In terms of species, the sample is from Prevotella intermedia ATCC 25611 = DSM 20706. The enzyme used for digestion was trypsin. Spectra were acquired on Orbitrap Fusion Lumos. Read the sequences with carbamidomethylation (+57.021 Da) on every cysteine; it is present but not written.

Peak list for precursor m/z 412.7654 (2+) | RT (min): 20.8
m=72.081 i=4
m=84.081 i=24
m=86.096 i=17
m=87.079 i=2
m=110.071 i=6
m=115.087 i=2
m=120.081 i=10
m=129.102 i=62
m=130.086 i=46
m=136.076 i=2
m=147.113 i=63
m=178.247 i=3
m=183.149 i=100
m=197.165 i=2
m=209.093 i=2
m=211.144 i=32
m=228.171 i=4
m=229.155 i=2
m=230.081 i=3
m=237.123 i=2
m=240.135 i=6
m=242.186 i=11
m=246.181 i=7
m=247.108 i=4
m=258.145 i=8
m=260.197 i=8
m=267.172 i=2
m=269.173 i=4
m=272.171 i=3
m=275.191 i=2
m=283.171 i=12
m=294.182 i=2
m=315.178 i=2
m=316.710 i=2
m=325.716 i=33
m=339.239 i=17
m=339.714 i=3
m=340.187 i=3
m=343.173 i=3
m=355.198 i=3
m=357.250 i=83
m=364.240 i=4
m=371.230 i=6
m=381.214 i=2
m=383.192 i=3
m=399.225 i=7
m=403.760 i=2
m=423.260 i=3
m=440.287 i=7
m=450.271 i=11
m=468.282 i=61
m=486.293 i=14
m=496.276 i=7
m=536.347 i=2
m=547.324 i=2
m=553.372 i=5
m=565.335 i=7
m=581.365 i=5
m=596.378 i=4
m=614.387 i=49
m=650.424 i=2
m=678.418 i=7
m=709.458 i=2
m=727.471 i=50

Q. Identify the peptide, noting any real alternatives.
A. PLKEPIK, near certain

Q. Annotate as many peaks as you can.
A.
  147.113 y1
  260.197 y2
  357.250 y3
  486.293 y4
  614.387 y5
  727.471 y6
  364.240 y6²⁺
  211.144 b2
  339.239 b3
  468.282 b4
  565.335 b5
  283.171 b5²⁺
  678.418 b6
  339.714 b6²⁺
  129.102 y1-H2O
  130.086 y1-NH3
  242.186 y2-H2O
  596.378 y5-H2O
  709.458 y6-H2O
  450.271 b4-H2O
  547.324 b5-H2O
  183.149 a2
  440.287 a4
  650.424 a6
  403.760 p-H2O²⁺
  240.135 int KE-H2O
  258.145 int KE
  340.187 int EPI
  355.198 int KEP
  371.230 int LKE
  84.081 imm(K-NH3)
  86.096 imm(L/I)

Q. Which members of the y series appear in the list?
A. y1, y2, y3, y4, y5 and y6.

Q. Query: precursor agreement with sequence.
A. Calculated m/z: 412.7656; error: -0.6 ppm.

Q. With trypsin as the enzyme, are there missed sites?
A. Yes, 1: after K3.